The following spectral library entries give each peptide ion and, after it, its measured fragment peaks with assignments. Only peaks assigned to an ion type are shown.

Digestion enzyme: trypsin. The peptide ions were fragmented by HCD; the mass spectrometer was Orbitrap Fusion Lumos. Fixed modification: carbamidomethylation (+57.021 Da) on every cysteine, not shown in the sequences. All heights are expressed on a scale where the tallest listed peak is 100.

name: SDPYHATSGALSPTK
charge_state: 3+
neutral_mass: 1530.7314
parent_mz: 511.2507
mz_array: [129.102,147.112,175.071,203.066,345.213,398.181,432.244,443.897,535.284,545.328,665.342,673.386,760.417,861.465,932.500,1069.560]
intensity_array: [25,24,78,75,82,38,66,18,77,37,100,37,46,44,67,26]
label: ["y1-H2O","y1","a2","b2","y3","int. PYH","y4","y13^3","y11^2","y5","y13^2","y7","y8","y9","y10","y11"]
Confidence in the match: almost certain

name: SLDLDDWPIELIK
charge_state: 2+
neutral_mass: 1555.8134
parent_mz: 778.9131
mz_array: [147.113,173.128,201.123,316.150,712.461,898.538,1128.592,1356.700]
intensity_array: [23,100,56,87,54,40,52,41]
label: ["y1","a2","b2","b3","y6","y7","y9","y11"]
Confidence in the match: almost certain

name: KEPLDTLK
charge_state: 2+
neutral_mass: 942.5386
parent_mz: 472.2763
mz_array: [129.102,130.086,147.112,240.134,241.117,258.145,260.196,326.170,343.707,361.244,427.218,463.764,476.270,540.301,589.355,686.407,797.439,815.450]
intensity_array: [73,8,15,30,6,9,7,7,9,12,10,5,7,8,8,100,15,20]
label: ["y1-H2O","y1-NH3","y1","b2-H2O","b2-NH3","b2","y2","int. PLD","y6^2","y3","int. PLDT","p-NH3^2","y4","int. PLDTL","y5","y6","b7","y7"]
Confidence in the match: almost certain

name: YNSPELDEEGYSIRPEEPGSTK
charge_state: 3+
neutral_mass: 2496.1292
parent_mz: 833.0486
mz_array: [199.107,227.102,248.160,261.086,278.113,296.123,314.134,340.185,348.117,365.144,455.211,489.265,710.856,711.669,712.003,775.375,839.897,844.401,897.410,953.951,1000.498,1018.474,1058.495,1066.999,1110.515,1200.617,1420.697,1678.782,1793.817]
intensity_array: [25,40,19,26,90,19,21,12,11,32,13,77,18,31,45,23,28,17,59,66,12,34,13,100,43,17,20,10,10]
label: ["int. PE-CO","int. PE","y2","b2-NH3","b2","int. SPE-H2O","int. SPE","int. PEL","b3-NH3","b3","int. PELD","y5","y13^2","y19^3","y19^3 isotope","y14^2","y15^2","y8","y16^2","y17^2","y9","y18^2","y19-NH3^2","y19^2","y20^2","y11","y13","y15","y16"]
Confidence in the match: almost certain